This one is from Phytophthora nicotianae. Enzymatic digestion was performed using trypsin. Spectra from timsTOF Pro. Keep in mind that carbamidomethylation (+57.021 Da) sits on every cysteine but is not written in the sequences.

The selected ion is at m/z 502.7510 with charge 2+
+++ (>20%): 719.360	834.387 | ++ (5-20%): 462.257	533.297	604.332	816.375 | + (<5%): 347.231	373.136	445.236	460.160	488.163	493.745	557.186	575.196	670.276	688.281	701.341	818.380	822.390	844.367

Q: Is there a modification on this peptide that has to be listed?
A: No reportable modification.

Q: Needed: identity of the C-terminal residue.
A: K (lysine).

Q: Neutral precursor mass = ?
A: With 1.00728 as the proton mass, (m/z − 1.00728) × 2 = 1003.487 Da.

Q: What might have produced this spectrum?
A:
#1 GLDDAADSLK, probability 0.99

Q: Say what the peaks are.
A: 347.231 [y3]; 373.136 [internal-DDAA]; 445.236 [y4-NH3]; 462.257 [y4]; 493.745 [prec-H2O++]; 533.297 [y5]; 604.332 [y6]; 719.360 [y7]; 816.375 [y8-H2O]; 834.387 [y8]

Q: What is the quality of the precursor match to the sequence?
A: Taking 502.7484 as the calculated m/z, the error equals +5.2 ppm.